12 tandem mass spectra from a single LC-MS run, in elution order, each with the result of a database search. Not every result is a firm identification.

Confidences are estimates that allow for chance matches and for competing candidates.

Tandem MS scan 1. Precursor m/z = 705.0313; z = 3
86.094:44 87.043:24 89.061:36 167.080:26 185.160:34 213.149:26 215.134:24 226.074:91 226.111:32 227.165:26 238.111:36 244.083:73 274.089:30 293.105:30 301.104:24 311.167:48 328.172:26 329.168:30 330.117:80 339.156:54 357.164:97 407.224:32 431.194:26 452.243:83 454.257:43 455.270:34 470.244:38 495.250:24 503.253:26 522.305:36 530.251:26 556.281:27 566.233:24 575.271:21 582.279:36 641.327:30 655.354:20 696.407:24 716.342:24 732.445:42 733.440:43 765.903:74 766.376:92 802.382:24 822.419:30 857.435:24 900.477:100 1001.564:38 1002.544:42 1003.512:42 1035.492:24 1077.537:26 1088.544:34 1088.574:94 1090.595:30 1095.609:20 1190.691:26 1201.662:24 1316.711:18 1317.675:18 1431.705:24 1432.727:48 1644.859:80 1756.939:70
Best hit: ENIIIVDDLSTGFLEH[Carbamidomethyl]IK, probability 0.35 / ENIIIVDDLSTGFLEH[Carbamidomethyl]LK, probability 0.35
The I/L forms fit the peaks equally well.
Explained peaks for the first candidate: 696.407 [y5+], 900.477 [y7+], 1001.564 [y8+], 1088.574 [y9+], 1201.662 [y10+], 1316.711 [y11+], 1431.705 [y12+], 716.342 [y12++], 765.903 [y13++], 822.419 [y14++], 1756.939 [y15+], 244.083 [b2+], 357.164 [b3+], 470.244 [b4+], 226.074 [b2-H2O+], 339.156 [b3-H2O+], 452.243 [b4-H2O+], 86.094 [Imm-L/I]

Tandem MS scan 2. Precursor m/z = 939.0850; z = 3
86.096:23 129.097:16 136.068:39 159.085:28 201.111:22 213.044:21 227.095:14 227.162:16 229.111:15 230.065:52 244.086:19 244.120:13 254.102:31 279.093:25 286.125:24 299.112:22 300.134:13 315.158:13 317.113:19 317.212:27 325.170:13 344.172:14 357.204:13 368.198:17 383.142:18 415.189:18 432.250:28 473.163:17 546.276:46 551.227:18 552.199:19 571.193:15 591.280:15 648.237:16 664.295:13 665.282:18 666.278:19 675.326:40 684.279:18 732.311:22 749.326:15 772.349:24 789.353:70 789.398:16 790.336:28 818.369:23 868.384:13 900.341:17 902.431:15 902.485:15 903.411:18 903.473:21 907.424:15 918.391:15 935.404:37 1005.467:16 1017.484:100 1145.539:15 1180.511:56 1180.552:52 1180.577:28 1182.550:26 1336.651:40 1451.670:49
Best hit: DNSPSSISNYWLDGVYDINENN[Deamidated]GIK, probability 0.90
Explained peaks: 317.212 [y3+], 432.250 [y4+], 546.276 [y5+], 675.326 [y6+], 789.353 [y7+], 902.431 [y8+], 1017.484 [y9+], 1180.552 [y10+], 1336.651 [y12+], 1451.670 [y13+], 317.113 [b3+], 772.349 [y7-NH3+], 1005.467 [y17-H2O++], 213.044 [b2-NH3+], 571.193 [b6-NH3+], 684.279 [b7-NH3+], 473.163 [int(NENN[Deamidated])], 551.227 [int(SNYW)], 86.096 [Imm-L/I]

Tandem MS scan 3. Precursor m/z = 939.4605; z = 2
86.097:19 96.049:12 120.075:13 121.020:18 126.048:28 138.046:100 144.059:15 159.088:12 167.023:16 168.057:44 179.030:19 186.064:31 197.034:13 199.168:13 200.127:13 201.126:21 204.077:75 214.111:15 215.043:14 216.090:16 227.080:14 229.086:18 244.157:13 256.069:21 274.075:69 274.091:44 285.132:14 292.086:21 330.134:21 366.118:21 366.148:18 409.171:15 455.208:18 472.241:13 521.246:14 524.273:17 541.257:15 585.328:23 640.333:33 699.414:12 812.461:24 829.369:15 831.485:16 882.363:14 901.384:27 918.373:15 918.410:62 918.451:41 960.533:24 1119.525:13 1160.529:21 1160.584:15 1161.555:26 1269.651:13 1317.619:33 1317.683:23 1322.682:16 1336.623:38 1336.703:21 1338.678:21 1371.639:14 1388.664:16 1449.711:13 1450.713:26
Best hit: VNNTLN[Deamidated]DFFNLLNNPK, probability 0.65 / VNNTLNDFFN[Deamidated]LLNNPK, probability 0.20
Same sequence; the site is what is uncertain.
Explained peaks for the first candidate: 244.157 [y2+], 472.241 [y4+], 585.328 [y5+], 812.461 [y7+], 1336.623 [y11+], 1449.711 [y12+], 214.111 [b2+], 455.208 [y4-NH3+], 524.273 [b5-H2O+], 901.384 [b8-H2O+], 1388.664 [b12-H2O+], 86.097 [Imm-L/I]

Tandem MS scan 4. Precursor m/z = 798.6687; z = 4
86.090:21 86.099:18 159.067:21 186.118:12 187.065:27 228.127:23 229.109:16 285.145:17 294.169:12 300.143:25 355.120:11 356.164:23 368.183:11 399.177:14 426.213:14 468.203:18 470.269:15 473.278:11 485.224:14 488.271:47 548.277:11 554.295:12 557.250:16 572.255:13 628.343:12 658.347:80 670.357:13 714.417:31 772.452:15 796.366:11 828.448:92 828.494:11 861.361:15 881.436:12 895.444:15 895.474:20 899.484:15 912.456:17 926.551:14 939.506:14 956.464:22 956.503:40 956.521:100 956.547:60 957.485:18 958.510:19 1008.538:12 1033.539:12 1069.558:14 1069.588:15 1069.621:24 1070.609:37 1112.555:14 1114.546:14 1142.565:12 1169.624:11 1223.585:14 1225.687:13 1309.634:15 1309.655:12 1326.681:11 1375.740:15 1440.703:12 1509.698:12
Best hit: DALNASGLKPSD[Carbamidomethyl]VDSVILGNVLGAGLGQNIAR, probability 0.15 / DALNASGLKPSDVD[Carbamidomethyl]SVILGNVLGAGLGQNIAR, probability 0.15 / DALNASGLK[Carbamidomethyl]PSDVDSVILGNVLGAGLGQNIAR, probability 0.10
Same sequence; the site is what is uncertain.
Explained peaks for the first candidate: 473.278 [y4+], 658.347 [y6+], 828.448 [y8+], 899.484 [y9+], 956.521 [y10+], 1069.621 [y11+], 670.357 [y14++], 1069.588 [y21++], 1225.687 [y24++], 187.065 [b2+], 300.143 [b3+], 485.224 [b5+], 572.255 [b6+], 1440.703 [b14+], 939.506 [y10-NH3+], 470.269 [y10-NH3++], 468.203 [b5-NH3+], 1509.698 [b15-H2O+], 159.067 [a2+], 228.127 [int(GLG)], 285.145 [int(LGN)], 86.099 [Imm-L/I]

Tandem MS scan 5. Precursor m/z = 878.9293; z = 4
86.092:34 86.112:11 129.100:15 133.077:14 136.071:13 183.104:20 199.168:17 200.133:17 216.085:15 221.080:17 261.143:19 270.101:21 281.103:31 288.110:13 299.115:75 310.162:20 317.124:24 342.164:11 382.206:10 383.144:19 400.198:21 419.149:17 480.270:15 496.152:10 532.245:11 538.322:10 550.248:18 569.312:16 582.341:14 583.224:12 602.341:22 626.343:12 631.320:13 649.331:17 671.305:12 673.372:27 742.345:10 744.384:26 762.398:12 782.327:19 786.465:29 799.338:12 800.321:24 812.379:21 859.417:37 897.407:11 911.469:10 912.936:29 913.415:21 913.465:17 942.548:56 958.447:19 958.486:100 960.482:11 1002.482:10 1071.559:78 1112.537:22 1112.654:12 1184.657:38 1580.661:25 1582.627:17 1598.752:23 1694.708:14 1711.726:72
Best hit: [Carbamidomethyl]-GINNPSFYLYKEDQLTGSQRALSQEEILNK, probability 0.30
Explained peaks: 261.143 [y2+], 960.482 [y8+], 958.486 [y24+++], 342.164 [b3+], 742.345 [b12++], 1598.752 [b13+], 129.100 [y1-H2O+], 1071.559 [y19-NH3++], 1580.661 [b13-H2O+], 911.469 [b15-H2O++], 200.133 [a2+], 86.092 [Imm-L/I], 136.071 [Imm-Y]

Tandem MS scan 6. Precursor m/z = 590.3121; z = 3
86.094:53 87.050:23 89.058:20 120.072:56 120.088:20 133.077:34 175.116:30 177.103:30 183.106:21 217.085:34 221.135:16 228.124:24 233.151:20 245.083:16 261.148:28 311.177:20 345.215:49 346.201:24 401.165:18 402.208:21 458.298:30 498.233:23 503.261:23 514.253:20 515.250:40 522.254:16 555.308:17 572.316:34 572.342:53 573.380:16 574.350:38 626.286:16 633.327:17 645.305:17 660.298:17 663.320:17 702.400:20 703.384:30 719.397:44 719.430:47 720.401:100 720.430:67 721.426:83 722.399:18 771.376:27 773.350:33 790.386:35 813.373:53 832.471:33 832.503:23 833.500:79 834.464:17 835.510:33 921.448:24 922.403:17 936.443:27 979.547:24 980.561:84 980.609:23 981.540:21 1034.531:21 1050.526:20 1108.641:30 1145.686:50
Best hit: INTANFQFLFNLGLR with an M+1 precursor, probability 0.85
Explained peaks: 175.116 [y1+], 345.215 [y3+], 458.298 [y4+], 572.342 [y5+], 719.430 [y6+], 832.503 [y7+], 979.547 [y8+], 720.401 [y12++], 228.124 [b2+], 514.253 [b5+], 936.443 [b8+], 221.135 [y4-NH3++], 555.308 [y5-NH3+], 702.400 [y6-NH3+], 311.177 [b3-H2O+], 771.376 [b7-H2O+], 401.165 [int(NTAN)], 522.254 [int(FLFN)], 86.094 [Imm-L/I], 515.250 [b5+ iso1], 720.430 [y6+ iso1], 833.500 [y7+ iso1], 980.561 [y8+ iso1]

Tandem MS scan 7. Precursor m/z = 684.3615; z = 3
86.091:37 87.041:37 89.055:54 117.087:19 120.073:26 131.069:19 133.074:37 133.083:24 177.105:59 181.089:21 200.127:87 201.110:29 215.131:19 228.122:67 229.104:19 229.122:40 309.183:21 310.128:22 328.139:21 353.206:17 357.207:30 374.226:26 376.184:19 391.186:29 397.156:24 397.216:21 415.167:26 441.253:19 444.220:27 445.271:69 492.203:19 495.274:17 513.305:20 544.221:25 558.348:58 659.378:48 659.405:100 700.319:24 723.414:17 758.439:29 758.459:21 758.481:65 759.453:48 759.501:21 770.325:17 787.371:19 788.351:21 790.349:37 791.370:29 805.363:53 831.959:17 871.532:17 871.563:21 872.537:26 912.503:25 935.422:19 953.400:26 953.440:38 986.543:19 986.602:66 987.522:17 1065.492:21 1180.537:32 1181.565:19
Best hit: [Carbamidomethyl]-GIYPTESFIDIVTLAQVK, probability 0.70
Explained peaks: 374.226 [y3+], 445.271 [y4+], 558.348 [y5+], 659.405 [y6+], 758.481 [y7+], 871.563 [y8+], 986.602 [y9+], 912.503 [y16++], 228.122 [b2+], 391.186 [b3+], 805.363 [b7+], 1065.492 [b9+], 1180.537 [b10+], 357.207 [y3-NH3+], 723.414 [y13-NH3++], 700.319 [b6-H2O+], 787.371 [b7-H2O+], 376.184 [int(FID)]

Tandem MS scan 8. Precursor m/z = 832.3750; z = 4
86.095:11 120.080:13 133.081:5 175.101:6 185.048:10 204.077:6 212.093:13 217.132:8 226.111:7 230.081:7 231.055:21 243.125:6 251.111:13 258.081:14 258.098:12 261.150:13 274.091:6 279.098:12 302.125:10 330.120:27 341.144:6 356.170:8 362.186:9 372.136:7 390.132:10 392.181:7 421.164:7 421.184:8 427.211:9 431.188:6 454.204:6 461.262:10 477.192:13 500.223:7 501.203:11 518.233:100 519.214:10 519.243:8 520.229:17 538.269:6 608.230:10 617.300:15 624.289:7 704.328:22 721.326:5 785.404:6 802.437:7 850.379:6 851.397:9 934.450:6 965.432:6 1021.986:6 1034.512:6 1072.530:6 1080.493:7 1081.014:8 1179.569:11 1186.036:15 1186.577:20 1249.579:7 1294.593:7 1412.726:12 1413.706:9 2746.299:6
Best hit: DDVFMLENDIFH[Carbamidomethyl]LGMPVFSPNFSVPC[Carbamidomethyl]NK, probability 0.20 / DDVFMLEND[Carbamidomethyl]IFHLGMPVFSPNFSVPC[Carbamidomethyl]NK, probability 0.05 / DDVFMLENDIFHLGM[Carbamidomethyl]PVFSPNFSVPC[Carbamidomethyl]NK, probability 0.05
Same sequence; the site is what is uncertain.
Explained peaks for the first candidate: 261.150 [y2+], 421.184 [y3+], 518.233 [y4+], 617.300 [y5+], 704.328 [y6+], 851.397 [y7+], 965.432 [y8+], 231.055 [b2+], 330.120 [b3+], 477.192 [b4+], 608.230 [b5+], 721.326 [b6+], 850.379 [b7+], 500.223 [y4-H2O+], 501.203 [y4-NH3+], 251.111 [y4-NH3++], 1294.593 [y22-H2O++], 1080.493 [b18-H2O++], 1081.014 [b18-NH3++], 302.125 [a3+], 86.095 [Imm-L/I], 120.080 [Imm-F], 519.243 [y4+ iso1]

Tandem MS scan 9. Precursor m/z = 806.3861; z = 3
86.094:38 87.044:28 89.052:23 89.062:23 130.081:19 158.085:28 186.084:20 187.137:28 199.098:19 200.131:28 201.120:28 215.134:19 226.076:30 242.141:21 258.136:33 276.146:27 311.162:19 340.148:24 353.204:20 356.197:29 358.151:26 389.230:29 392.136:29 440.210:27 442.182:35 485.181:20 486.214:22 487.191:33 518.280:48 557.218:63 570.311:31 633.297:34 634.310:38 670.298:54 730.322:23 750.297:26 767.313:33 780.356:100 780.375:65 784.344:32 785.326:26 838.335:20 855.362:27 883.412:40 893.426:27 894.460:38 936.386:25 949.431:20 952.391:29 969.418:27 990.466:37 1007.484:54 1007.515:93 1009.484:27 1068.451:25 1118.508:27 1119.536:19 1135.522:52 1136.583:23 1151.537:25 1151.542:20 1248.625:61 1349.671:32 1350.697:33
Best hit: NAPTNEDLNVTLQNIFN[Deamidated]EIEK, probability 0.99
Explained peaks: 276.146 [y2+], 389.230 [y3+], 518.280 [y4+], 633.297 [y5+], 780.375 [y6+], 893.426 [y7+], 1007.515 [y8+], 1135.522 [y9+], 1248.625 [y10+], 1349.671 [y11+], 186.084 [b2+], 855.362 [b8+], 969.418 [b9+], 1068.451 [b10+], 130.081 [y1-NH3+], 258.136 [y2-H2O+], 990.466 [y8-NH3+], 1118.508 [y9-NH3+], 838.335 [b8-NH3+], 952.391 [b9-NH3+], 1151.537 [b11-H2O+], 158.085 [a2+], 340.148 [int(EDL-H2O)], 358.151 [int(EDL)], 392.136 [int(FN[Deamidated]E)], 442.182 [int(PTNE)], 487.191 [int(N[Deamidated]EIE)], 557.218 [int(PTNED)], 670.298 [int(PTNEDL)], 86.094 [Imm-L/I], 1350.697 [y11+ iso1]

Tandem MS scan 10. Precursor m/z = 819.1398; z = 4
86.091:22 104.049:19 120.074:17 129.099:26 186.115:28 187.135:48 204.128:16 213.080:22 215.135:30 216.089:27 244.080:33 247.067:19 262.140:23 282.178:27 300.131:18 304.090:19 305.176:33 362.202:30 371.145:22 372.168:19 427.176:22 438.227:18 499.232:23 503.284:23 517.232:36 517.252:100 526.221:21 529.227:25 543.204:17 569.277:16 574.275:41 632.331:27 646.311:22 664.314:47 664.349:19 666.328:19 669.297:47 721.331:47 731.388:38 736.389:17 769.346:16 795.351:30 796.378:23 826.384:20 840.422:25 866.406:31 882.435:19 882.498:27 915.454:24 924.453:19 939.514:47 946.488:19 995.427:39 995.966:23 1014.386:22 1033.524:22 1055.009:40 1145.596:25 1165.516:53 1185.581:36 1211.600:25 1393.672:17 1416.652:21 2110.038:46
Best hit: TLLK[Carbamidomethyl]PDDVMDGVASMIHEVGIEAMFPDGTK, probability 0.10 / TLLKPD[Carbamidomethyl]DVMDGVASMIHEVGIEAMFPDGTK, probability 0.10 / TLLKPDD[Carbamidomethyl]VMDGVASMIHEVGIEAMFPDGTK, probability 0.10
Same sequence; the site is what is uncertain.
Explained peaks for the first candidate: 305.176 [y3+], 517.252 [y5+], 664.314 [y6+], 795.351 [y7+], 866.406 [y8+], 995.427 [y9+], 1165.516 [y11+], 1393.672 [y13+], 215.135 [b2+], 840.422 [b7+], 939.514 [b8+], 1185.581 [b10+], 1055.009 [b19++], 129.099 [y1-H2O+], 499.232 [y5-H2O+], 646.311 [y6-H2O+], 574.275 [y11-H2O++], 187.135 [a2+], 304.090 [int(MDG)], 371.145 [int(PDGT)], 427.176 [int(PDDV)], 104.049 [Imm-M]

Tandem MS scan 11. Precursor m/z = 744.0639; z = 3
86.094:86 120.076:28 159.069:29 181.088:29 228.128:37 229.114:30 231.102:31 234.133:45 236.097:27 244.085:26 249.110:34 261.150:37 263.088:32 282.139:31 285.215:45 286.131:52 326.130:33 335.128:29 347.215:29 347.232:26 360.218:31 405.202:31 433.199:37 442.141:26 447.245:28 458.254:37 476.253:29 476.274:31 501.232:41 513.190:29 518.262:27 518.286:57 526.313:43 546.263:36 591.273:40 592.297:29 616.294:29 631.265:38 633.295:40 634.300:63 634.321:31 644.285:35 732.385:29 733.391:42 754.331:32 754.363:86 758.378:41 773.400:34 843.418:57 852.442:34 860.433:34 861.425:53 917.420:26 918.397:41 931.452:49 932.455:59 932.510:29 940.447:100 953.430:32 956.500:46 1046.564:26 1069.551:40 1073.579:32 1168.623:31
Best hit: GIDFINIPTTLLAQVDASVGGK with an M+1 precursor, probability 0.85
Explained peaks: 261.150 [y3+], 360.218 [y4+], 447.245 [y5+], 518.286 [y6+], 633.295 [y7+], 732.385 [y8+], 860.433 [y9+], 931.452 [y10+], 286.131 [b3+], 433.199 [b4+], 546.263 [b5+], 773.400 [b7+], 616.294 [y7-NH3+], 843.418 [y9-NH3+], 852.442 [b8-H2O+], 1168.623 [b11-NH3+], 405.202 [a4+], 526.313 [int(PTTLL)], 86.094 [Imm-L/I], 120.076 [Imm-F], 634.300 [y7+ iso1], 733.391 [y8+ iso1], 861.425 [y9+ iso1], 932.455 [y10+ iso1]

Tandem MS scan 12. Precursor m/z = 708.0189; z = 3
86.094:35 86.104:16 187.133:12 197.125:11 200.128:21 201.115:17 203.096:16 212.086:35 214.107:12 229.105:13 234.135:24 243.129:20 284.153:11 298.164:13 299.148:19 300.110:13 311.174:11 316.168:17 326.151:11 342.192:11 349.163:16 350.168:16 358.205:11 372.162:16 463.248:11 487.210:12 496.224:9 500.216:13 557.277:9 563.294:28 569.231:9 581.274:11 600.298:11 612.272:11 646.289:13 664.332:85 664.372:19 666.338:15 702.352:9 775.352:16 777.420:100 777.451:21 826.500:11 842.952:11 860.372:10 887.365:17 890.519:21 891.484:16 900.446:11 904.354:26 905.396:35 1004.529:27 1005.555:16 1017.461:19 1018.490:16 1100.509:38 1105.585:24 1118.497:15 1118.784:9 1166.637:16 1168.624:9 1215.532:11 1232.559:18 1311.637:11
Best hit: N[Deamidated]TTQSLEEITNIITTIDSK, probability 0.85 / NTTQ[Deamidated]SLEEITNIITTIDSK, probability 0.10
Same sequence; the site is what is uncertain.
Explained peaks for the first candidate: 234.135 [y2+], 349.163 [y3+], 563.294 [y5+], 664.332 [y6+], 777.420 [y7+], 890.519 [y8+], 1004.529 [y9+], 1105.585 [y10+], 646.289 [b6+], 775.352 [b7+], 904.354 [b8+], 1017.461 [b9+], 1118.497 [b10+], 1232.559 [b11+], 300.110 [b3-H2O+], 887.365 [b8-NH3+], 1100.509 [b10-H2O+], 1215.532 [b11-NH3+], 702.352 [p-NH3+++], 203.096 [int(TT)], 243.129 [int(LE)], 86.094 [Imm-L/I]

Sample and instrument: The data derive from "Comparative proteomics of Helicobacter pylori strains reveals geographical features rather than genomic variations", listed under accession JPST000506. Conditions of this sample: organism: Helicobacter pylori. Digestion was done with trypsin.